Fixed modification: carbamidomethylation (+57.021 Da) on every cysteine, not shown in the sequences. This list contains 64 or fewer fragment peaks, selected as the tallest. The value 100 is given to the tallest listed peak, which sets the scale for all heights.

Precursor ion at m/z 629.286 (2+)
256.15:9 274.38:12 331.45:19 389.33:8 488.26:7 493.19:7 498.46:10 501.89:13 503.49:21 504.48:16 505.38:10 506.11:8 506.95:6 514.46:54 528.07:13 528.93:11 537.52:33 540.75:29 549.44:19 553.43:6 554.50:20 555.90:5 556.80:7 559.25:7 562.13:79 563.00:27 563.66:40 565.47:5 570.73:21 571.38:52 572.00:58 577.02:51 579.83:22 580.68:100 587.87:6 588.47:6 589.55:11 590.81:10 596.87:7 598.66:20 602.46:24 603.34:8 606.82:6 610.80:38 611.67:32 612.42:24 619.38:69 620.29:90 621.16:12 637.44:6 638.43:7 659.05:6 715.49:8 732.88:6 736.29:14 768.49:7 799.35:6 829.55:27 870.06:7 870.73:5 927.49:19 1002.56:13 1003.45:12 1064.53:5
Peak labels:
* 331.45 = y3
* 1002.56 = y8
* 501.89 = y8^2
* 537.52 = y9^2
* 256.15 = b3
* 927.49 = b8
* 563.66 = b10^2
* 715.49 = b7-H3PO4
* 829.55 = b8-H3PO4
* 514.46 = b10-H3PO4^2
* 580.68 = p-H3PO4^2
* 620.29 = p-H2O^2
Putative peptide: ALAS(+79.97)FRSNPTN
Confidence in the match: 0.60
Alternatives: ALASFRS(+79.97)NPTN (prob. 0.40)
The site of the modification is ambiguous.
From protein: Probable aquaporin PIP2-8 (PIP2-8, Q9ZVX8)
Location: 268-278

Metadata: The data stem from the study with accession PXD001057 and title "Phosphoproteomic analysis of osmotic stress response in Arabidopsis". This one is from Arabidopsis thaliana. The instrument in this experiment was LTQ Orbitrap. Fragment masses are of low resolution, good to about 0.5 m/z.